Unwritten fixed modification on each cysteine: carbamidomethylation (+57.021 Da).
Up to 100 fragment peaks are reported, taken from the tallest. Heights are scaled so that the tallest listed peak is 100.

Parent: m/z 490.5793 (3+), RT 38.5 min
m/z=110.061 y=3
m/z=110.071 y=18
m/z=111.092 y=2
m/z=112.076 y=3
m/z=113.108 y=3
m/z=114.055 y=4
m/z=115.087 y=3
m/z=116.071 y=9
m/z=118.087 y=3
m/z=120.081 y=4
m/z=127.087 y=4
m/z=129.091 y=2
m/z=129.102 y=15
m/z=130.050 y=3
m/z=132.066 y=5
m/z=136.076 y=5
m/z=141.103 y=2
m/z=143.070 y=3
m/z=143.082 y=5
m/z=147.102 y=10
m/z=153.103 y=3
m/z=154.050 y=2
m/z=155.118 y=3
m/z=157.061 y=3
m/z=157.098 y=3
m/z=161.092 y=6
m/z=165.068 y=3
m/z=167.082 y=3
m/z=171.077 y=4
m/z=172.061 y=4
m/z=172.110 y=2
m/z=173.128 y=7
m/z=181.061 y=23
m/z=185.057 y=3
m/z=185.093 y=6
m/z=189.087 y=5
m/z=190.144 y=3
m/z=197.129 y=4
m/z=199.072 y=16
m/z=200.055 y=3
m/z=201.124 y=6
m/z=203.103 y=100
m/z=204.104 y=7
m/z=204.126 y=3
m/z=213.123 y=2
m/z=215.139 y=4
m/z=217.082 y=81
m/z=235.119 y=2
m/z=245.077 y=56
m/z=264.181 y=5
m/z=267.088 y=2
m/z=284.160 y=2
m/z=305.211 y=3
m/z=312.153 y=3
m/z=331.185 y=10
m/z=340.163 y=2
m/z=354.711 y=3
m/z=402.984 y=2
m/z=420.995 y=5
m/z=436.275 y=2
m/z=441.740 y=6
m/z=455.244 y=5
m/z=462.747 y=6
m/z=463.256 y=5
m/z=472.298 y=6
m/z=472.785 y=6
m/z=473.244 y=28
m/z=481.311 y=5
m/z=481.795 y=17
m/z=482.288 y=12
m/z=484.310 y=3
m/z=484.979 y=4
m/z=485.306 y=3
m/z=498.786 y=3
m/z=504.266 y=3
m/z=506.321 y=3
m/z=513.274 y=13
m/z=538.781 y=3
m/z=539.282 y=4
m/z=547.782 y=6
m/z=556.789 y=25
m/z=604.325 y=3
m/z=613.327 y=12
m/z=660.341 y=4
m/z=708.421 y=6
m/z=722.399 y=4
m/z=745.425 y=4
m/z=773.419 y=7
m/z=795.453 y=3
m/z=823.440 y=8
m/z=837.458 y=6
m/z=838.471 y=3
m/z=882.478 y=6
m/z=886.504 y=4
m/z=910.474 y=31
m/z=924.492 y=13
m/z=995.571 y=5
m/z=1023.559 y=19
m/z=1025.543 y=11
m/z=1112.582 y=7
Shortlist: {"DELSTSEVRIHPS": "99%"}
Calculated monoisotopic mass: 1468.7158 Da
Mass error: +0.2 ppm
Matched intensity: 50%
Backbone bonds with an ion: 8 of 12
From protein: Protein AHNAK2 (AHNAK2, Q8IVF2)
Protein positions: 5290-5302
Protein's organism: Homo sapiens
Observed mass: 1468.716 Da
Stretches of unproven order: D1-E2, V8-I10, P12-S13
Fragment ions: 203.103: y2, 217.082: a2, 245.077: b2, 556.789: y10 2+, 110.071: imm. H, 924.492: y8, 513.274: y9 2+, 613.327: y11 2+, 1025.543: y9, 204.104: y2 isotope, 1112.582: y10, 173.128: internal LS-CO, 201.124: internal LS, 462.747: y8 2+, 185.093: y2-H2O, 837.458: y7, 708.421: y6, 547.782: y10-H2O 2+, 161.092: internal ST-CO, 189.087: internal ST, 171.077: internal ST-H2O, 504.266: y9-H2O 2+, 354.711: y6 2+, 604.325: y11-H2O 2+, 506.321: internal VRIH, 235.119: internal HP, 340.163: y3

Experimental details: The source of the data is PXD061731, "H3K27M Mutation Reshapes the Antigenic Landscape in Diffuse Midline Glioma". Organism(s): Homo sapiens. The study asks how the H3K27M histone mutation shapes HLA class I peptide presentation in paediatric diffuse midline glioma. Patient-derived H3K27M-mutant cell lines and isogenic lines with the mutant allele knocked out were profiled by immunopeptidomics, basal and after IFN-gamma stimulation. This subset holds the untreated BT245 parental and knockout samples, each as two acetonitrile fraction pools. Conditions of this sample: strain: BT245; material: cells; genotype: H3K27M knockout (mutant H3F3A allele disrupted); health: diffuse midline glioma, H3K27-altered; treatment: untreated; medium: tumour stem medium; extract: HLA class I immunoprecipitation (W6/32). Digestion enzyme: none used. Acquisition: HCD on Orbitrap Exploris 480.